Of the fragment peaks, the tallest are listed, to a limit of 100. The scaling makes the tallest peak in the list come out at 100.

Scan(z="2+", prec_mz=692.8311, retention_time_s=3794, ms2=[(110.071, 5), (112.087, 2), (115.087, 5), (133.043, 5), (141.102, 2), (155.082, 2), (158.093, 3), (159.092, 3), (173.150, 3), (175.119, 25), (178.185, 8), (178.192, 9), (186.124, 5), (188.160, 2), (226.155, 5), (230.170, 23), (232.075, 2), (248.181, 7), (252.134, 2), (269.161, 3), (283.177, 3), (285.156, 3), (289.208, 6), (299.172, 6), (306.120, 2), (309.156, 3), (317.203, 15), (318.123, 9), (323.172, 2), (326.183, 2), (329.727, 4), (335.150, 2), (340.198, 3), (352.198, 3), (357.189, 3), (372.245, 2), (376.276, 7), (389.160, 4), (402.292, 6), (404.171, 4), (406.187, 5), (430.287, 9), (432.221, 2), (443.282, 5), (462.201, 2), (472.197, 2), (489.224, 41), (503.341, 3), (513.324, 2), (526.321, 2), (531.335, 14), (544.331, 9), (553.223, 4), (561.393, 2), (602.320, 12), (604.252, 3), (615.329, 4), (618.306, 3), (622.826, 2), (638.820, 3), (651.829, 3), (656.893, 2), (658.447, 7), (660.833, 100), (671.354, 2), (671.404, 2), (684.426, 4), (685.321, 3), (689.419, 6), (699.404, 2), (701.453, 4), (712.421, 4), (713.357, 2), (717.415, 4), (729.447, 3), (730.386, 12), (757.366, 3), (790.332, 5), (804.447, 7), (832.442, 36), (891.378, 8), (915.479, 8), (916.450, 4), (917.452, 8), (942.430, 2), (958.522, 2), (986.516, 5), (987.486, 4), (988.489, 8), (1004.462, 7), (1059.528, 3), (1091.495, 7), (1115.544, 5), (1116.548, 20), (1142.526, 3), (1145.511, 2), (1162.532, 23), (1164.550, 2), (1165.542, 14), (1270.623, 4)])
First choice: [+229.1629]-SLTWDM[+15.9949]AC[+57.0215]R
Reliability: high, 99%
Modifications: a TMT 6/10/11-plex tag on the N-terminus, oxidation on M6 and carbamidomethylation on C8
Elemental formula: C55[13C]4H94N15[15N]O18S2
Calculated monoisotopic mass: 1383.6478 Da
Matched intensity: 54%
Bond coverage: 8 of 8
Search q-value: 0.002
Taxon: Homo sapiens
Peptide ends: one end was not made by the enzyme
Matched peaks: 175.119 (y1+ +R), 335.150 (y2+ +C[+57.0215]), 406.187 (y3+ +A), 553.223 (y4+ +M[+15.9949]), 317.203 (b1+ +[+229.1629]-S), 430.287 (b2+ +L), 531.335 (b3+ +T), 717.415 (b4+ +W), 832.442 (b5+ +D), 158.093 (y1-NH3+), 318.123 (y2-NH3+), 389.160 (y3-NH3+), 489.224 (y4-CH4SO+), 604.252 (y5-CH4SO+), 790.332 (y6-CH4SO+), 891.378 (y7-CH4SO+), 1004.462 (y8-CH4SO+), 513.324 (b3-H2O+), 699.404 (b4-H2O+), 915.479 (b6-CH4SO+), 986.516 (b7-CH4SO+), 289.208 (a1+), 402.292 (a2+), 503.341 (a3+), 689.419 (a4+), 804.447 (a5+), 660.833 (parent-CH4SO++), 112.087 (R-NH3 immonium), 133.043 (C(cam) immonium), 159.092 (W immonium), 230.170 (tag ion)

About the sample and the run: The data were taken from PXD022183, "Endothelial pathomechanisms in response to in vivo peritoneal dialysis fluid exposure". The sample originates from Homo sapiens. Peptides were generated by digestion with trypsin. The peptide ions were fragmented by HCD; the mass spectrometer was Q Exactive.